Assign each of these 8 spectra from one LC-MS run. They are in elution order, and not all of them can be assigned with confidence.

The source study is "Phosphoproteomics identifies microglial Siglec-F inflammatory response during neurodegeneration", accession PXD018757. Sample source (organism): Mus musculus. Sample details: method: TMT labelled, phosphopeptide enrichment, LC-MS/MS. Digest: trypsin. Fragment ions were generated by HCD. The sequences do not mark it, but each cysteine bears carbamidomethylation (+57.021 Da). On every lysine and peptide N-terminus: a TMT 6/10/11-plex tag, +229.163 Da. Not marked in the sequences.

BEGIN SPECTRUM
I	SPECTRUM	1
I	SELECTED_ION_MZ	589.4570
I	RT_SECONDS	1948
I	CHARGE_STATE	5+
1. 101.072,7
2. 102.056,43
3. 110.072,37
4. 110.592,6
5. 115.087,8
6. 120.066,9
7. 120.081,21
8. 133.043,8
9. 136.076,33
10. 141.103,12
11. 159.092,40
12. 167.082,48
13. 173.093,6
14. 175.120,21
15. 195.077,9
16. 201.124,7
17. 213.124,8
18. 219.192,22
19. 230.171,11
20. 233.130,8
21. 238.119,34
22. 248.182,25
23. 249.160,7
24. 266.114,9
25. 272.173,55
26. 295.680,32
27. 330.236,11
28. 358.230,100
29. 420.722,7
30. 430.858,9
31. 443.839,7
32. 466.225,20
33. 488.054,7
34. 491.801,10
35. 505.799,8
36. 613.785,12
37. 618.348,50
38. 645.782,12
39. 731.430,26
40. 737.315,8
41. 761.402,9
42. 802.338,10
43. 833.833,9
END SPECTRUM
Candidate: QPYLLS(ph)PAESCPM(ox)DHHRCS(ph)PR
Certainty: likely
Other possibilities: QPYLLSPAES(ph)CPM(ox)DHHRCS(ph)PR - unlikely
These differ only in where the modification sits.
Interpreted peaks, assuming the first: 358.230 (b1+), 272.173 (y2+), 618.348 (b3+), 102.056 (imm E), 110.072 (imm H), 136.076 (imm Y), 731.430 (b4+), 175.120 (y1+), 466.225 (y7-H3PO4++), 645.782 (y10-H3PO4++), 330.236 (a1+), 230.171 (intact tag), 833.833 (y13-H3PO4++), 133.043 (imm C(cam)), 101.072 (imm Q)

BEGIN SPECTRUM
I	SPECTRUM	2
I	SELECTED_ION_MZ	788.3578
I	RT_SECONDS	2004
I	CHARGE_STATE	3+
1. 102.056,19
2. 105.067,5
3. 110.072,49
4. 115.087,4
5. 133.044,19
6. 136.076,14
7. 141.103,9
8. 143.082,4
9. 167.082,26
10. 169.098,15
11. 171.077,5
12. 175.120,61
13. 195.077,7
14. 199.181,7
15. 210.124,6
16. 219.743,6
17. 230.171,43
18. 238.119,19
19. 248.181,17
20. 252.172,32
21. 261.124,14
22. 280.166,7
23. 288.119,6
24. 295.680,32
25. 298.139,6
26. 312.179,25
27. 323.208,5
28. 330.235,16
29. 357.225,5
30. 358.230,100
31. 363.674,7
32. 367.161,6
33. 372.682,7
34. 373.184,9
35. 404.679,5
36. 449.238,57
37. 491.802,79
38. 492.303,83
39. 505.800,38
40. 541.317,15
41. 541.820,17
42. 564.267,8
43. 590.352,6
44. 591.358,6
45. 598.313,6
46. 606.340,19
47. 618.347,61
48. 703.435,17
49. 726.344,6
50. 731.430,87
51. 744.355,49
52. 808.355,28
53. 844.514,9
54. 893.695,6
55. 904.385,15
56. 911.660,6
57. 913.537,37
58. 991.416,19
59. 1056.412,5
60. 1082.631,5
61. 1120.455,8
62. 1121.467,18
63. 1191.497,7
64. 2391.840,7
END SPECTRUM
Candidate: QPYLLS(ph)PAESCPM(ox)DHHR
Certainty: confident
Other possibilities: none in contention
Interpreted peaks: 358.230 (b1+), 731.430 (b4+), 175.120 (y1+), 618.347 (b3+), 449.238 (y3+), 744.355 (y6-CH4SO+), 110.072 (imm H), 230.171 (intact tag), 913.537 (b6-H3PO4+), 808.355 (y6+), 312.179 (y2+), 991.416 (y8-CH4SO+), 102.056 (imm E), 133.044 (imm C(cam)), 703.435 (a4+), 330.235 (a1+), 169.098 (int. PA), 904.385 (y7-CH4SO+), 261.124 (int. PY), 136.076 (imm Y), 141.103 (int. PA-CO), 844.514 (b5+), 564.267 (y4+), 1120.455 (y9-CH4SO+), 1191.497 (y10-CH4SO+), 372.682 (y6-CH4SO++), 590.352 (a3+), 298.139 (int. PAE), 288.119 (int. AES), 404.679 (y6++)

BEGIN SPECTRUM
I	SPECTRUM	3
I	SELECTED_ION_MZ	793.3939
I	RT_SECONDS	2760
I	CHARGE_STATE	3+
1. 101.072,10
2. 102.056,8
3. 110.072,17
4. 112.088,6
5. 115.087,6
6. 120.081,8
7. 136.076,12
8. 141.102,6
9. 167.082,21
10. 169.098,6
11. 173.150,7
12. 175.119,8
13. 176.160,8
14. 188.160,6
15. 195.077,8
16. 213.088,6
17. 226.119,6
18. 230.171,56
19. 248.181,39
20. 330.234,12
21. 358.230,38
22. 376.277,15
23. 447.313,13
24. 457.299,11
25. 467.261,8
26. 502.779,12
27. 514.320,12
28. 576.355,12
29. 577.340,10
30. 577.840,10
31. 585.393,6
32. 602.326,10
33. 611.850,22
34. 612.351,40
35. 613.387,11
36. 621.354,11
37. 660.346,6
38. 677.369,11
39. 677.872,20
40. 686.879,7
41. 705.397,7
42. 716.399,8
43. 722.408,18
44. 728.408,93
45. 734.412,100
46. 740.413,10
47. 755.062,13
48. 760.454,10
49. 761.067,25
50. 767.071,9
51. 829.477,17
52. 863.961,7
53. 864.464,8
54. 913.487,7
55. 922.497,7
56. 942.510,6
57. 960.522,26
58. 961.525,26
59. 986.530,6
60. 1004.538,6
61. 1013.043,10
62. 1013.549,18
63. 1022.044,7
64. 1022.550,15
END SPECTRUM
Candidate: QVGVFS(ph)PARS(ph)PGTEEAK
Certainty: probable
Other possibilities: none in contention
Interpreted peaks: 230.171 (intact tag), 358.230 (b1+), 961.525 (y7+ isotope), 960.522 (y7+), 829.477 (b6-H3PO4+), 376.277 (y1+), 447.313 (y2+), 330.234 (a1+), 514.320 (b3+), 576.355 (y3+), 613.387 (b4+), 677.369 (y11-H3PO4++), 457.299 (b2+), 577.840 (b9-H3PO4++ isotope), 101.072 (imm Q), 760.454 (b5+), 577.340 (b9-H3PO4++), 120.081 (imm F), 102.056 (imm E), 705.397 (y4+), 942.510 (y7-H2O+), 585.393 (a4+), 112.088 (imm R-NH3)

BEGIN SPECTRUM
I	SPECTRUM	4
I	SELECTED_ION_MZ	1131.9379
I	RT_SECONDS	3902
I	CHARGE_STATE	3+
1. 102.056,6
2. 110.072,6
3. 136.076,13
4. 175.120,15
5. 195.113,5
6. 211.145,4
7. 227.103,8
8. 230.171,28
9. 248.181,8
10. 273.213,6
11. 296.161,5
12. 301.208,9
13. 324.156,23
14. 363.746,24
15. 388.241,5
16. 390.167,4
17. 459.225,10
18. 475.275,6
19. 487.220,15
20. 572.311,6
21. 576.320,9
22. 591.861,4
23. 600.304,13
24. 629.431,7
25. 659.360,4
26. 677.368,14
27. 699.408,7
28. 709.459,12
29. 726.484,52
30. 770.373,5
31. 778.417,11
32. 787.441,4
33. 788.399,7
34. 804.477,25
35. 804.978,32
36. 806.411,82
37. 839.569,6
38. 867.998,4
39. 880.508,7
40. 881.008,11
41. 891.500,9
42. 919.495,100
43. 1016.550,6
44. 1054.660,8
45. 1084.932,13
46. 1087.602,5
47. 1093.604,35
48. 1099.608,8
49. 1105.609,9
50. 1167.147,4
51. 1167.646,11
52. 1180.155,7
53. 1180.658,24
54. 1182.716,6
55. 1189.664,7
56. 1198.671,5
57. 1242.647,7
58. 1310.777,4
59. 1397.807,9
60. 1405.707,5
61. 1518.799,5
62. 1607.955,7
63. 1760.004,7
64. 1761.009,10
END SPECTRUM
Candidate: ASSTTELPPEYLTS(ph)PLSQQSQLPPKR
Certainty: probable
Other possibilities: ASSTTELPPEYLT(ph)SPLSQQSQLPPKR - unlikely
These differ only in where the modification sits.
Interpreted peaks, assuming the first: 919.495 (b7+), 806.411 (b6+), 726.484 (y4+), 804.978 (y12++ isotope), 230.171 (intact tag), 804.477 (y12++), 363.746 (y4++), 324.156 (int. PPE), 175.120 (y1+), 487.220 (int. PPEY), 677.368 (b5+), 136.076 (imm Y), 600.304 (int. PPEYL), 709.459 (y4-NH3+), 778.417 (a6+), 301.208 (b1+), 576.320 (b4+), 1397.807 (y10+), 891.500 (a7+), 227.103 (int. PE), 1054.660 (y7+), 699.408 (y10++), 629.431 (y3+), 1242.647 (b10+), 1607.955 (y12+), 788.399 (b6-H2O+), 839.569 (y5+), 1016.550 (b8+), 1182.716 (y8+), 102.056 (imm E), 475.275 (b3+), 273.213 (a1+), 195.113 (int. PP), 388.241 (b2+), 1405.707 (b11+), 1518.799 (b12+), 390.167 (int. PEY), 659.360 (b5-H2O+), 211.145 (int. LP), 591.861 (y8++), 1310.777 (y9+)

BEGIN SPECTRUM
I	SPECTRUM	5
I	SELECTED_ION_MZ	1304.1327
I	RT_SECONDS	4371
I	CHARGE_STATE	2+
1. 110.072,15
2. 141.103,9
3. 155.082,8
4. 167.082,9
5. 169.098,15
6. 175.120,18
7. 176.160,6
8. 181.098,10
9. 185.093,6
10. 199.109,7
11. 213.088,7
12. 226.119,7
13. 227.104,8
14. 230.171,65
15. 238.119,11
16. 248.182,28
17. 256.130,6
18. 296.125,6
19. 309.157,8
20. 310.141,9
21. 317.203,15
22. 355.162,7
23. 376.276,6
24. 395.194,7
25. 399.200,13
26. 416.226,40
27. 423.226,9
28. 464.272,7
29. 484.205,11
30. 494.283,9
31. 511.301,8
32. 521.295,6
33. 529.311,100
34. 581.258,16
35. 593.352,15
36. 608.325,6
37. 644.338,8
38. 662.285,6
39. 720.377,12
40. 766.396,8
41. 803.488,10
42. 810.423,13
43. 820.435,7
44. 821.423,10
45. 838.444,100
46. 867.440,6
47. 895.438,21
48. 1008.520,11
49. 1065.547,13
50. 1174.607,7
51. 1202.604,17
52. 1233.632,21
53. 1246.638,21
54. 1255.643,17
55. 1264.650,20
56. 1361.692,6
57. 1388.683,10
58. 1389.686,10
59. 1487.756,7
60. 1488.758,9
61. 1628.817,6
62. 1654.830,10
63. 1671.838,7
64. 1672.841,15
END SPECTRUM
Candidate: SFGSGTELGHWVTT(ph)PPDIPGSR
Certainty: probable
Other possibilities: none in contention
Interpreted peaks: 529.311 (y5+), 838.444 (y8+), 230.171 (intact tag), 416.226 (y4+), 895.438 (b7+), 175.120 (y1+), 1202.604 (b10+), 110.072 (imm H), 317.203 (b1+), 1065.547 (b9+), 399.200 (y4-NH3+), 1008.520 (b8+), 821.423 (y8-NH3+), 1389.686 (b11+ isotope), 1388.683 (b11+), 310.141 (int. PPD), 1488.758 (b12+ isotope), 423.226 (int. PPDI), 155.082 (int. PG), 644.338 (y6+), 511.301 (y5-H2O+), 766.396 (b6+), 1174.607 (a10+), 1671.838 (b14-H3PO4+), 464.272 (b2+), 820.435 (y8-H2O+), 1487.756 (b12+), 213.088 (int. PD), 867.440 (a7+), 608.325 (b4+), 185.093 (int. PD-CO), 521.295 (b3+)

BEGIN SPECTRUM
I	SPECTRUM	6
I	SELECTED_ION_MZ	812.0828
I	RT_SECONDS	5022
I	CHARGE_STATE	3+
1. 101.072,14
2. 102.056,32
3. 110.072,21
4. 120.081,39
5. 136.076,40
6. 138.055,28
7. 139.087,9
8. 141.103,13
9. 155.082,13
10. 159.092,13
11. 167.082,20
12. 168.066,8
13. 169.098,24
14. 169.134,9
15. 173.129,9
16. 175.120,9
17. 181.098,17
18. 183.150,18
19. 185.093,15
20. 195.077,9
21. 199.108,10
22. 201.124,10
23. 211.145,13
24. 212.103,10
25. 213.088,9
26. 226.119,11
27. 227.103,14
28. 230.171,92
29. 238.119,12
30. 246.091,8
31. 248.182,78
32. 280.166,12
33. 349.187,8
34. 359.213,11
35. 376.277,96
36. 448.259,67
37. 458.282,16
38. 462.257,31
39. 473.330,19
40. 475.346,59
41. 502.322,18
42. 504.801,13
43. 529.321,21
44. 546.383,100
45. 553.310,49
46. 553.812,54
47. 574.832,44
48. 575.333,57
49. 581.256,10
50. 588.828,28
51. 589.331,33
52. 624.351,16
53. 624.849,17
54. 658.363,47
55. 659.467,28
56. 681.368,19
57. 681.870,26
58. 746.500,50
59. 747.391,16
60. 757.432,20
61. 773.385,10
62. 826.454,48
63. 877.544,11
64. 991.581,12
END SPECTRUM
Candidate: EVAEVS(ph)PLS(ph)AANMSIAVK
Certainty: confident
Other possibilities: none in contention
Interpreted peaks: 546.383 (y3+), 376.277 (y1+), 230.171 (intact tag), 475.346 (y2+), 746.500 (y5+), 826.454 (b6-H3PO4+), 658.363 (b4+), 102.056 (imm E), 659.467 (y4+), 529.321 (b3+), 757.432 (b5+), 458.282 (b2+), 747.391 (y12-NH3++), 991.581 (y7+), 359.213 (b1+), 877.544 (y6+)

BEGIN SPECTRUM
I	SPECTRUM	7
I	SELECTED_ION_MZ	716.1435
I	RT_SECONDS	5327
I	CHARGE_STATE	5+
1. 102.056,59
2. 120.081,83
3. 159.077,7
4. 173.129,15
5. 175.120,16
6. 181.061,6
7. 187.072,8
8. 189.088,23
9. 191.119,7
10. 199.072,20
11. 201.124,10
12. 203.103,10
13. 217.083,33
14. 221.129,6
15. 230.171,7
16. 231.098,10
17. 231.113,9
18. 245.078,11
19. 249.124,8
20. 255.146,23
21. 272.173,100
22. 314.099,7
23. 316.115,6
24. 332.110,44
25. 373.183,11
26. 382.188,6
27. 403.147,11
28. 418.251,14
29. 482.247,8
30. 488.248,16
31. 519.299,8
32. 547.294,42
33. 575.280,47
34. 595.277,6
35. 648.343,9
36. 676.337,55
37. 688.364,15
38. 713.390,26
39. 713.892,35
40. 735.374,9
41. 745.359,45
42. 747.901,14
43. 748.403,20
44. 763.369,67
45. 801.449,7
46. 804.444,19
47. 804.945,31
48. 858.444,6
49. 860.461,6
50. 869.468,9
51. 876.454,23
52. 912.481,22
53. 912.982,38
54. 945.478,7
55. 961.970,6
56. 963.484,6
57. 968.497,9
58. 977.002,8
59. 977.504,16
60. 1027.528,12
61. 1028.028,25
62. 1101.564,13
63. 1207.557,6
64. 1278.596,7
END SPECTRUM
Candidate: STEESLSEDAFTESELS(ph)PIREELLSSEPR
Certainty: confident
Other possibilities: none in contention
Interpreted peaks: 272.173 (y2+), 120.081 (imm F), 763.369 (b5+), 102.056 (imm E), 676.337 (b4+), 575.280 (y5+), 745.359 (b5-H2O+), 332.110 (int. SED), 547.294 (b3+), 713.892 (y12++ isotope), 217.083 (int. ES), 804.945 (y14-H3PO4++ isotope), 713.390 (y12++), 1028.028 (y18-H3PO4++ isotope), 189.088 (int. ES-CO), 876.454 (b6+), 255.146 (y2-NH3+), 912.481 (y8-H2O+), 199.072 (int. ES-H2O), 748.403 (y13-H3PO4++ isotope), 804.444 (y14-H3PO4++), 977.504 (y17-H3PO4++ isotope), 175.120 (y1+), 488.248 (y4+), 173.129 (int. SL-CO), 688.364 (y6+), 418.251 (b2+), 747.901 (y13-H3PO4++), 1027.528 (y18-H3PO4++), 245.078 (int. ED), 403.147 (int. SEDA), 201.124 (int. SL), 231.098 (int. TE), 203.103 (int. TE-CO), 735.374 (a5+), 231.113 (int. FT-H2O), 648.343 (a4+), 519.299 (a3+), 977.002 (y17-H3PO4++), 249.124 (int. FT), 187.072 (int. DA), 159.077 (int. DA-CO), 230.171 (intact tag), 314.099 (int. SED-H2O), 1278.596 (b10+), 945.478 (b7-H2O+), 801.449 (y7+), 963.484 (b7+), 1207.557 (b9+), 858.444 (b6-H2O+), 316.115 (int. EDA), 221.129 (int. FT-CO)

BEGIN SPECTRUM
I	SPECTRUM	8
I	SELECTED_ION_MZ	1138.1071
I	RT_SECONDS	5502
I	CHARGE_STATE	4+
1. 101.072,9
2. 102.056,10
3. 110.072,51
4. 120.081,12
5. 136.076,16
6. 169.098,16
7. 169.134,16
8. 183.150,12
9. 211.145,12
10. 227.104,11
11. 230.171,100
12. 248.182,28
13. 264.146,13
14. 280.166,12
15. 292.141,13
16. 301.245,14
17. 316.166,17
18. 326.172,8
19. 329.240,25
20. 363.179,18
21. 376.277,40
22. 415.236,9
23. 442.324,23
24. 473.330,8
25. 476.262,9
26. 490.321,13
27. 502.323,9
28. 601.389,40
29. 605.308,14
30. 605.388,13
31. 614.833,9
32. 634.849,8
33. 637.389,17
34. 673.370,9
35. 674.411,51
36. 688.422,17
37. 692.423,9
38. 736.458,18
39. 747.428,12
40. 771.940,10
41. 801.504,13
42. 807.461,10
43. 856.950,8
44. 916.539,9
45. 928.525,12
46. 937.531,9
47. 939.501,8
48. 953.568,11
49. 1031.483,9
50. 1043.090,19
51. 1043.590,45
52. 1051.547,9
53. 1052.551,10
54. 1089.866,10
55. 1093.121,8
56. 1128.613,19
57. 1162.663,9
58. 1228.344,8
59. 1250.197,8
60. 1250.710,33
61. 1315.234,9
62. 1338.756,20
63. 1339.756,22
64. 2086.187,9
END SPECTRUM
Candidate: VLYS(ph)PIS(ph)PLSPGHALEPAFVPYEKPLPDDISPQK
Certainty: likely
Other possibilities: VLYSPIS(ph)PLS(ph)PGHALEPAFVPYEKPLPDDISPQK - unlikely; VLYS(ph)PISPLS(ph)PGHALEPAFVPYEKPLPDDISPQK - unlikely
These differ only in where the modification sits.
Interpreted peaks, assuming the first: 230.171 (intact tag), 674.411 (b4-H3PO4+), 110.072 (imm H), 1043.590 (y14++ isotope), 601.389 (y3+), 376.277 (y1+), 329.240 (b1+), 442.324 (b2+), 1339.756 (y10+ isotope), 1338.756 (y10+), 1043.090 (y14++), 1128.613 (y8+), 363.179 (int. PGHA), 316.166 (int. PAF), 688.422 (y4+), 136.076 (imm Y), 605.308 (int. PGHALE), 301.245 (a1+), 605.388 (b3+), 801.504 (y5+), 292.141 (int. PGH), 747.428 (int. PYEK), 120.081 (imm F), 1052.551 (b7-H3PO4+ isotope), 102.056 (imm E), 476.262 (int. PGHAL), 916.539 (y6+), 101.072 (imm Q), 1051.547 (b7-H3PO4+), 415.236 (int. PAFV), 1250.197 (y18++), 326.172 (int. LPD)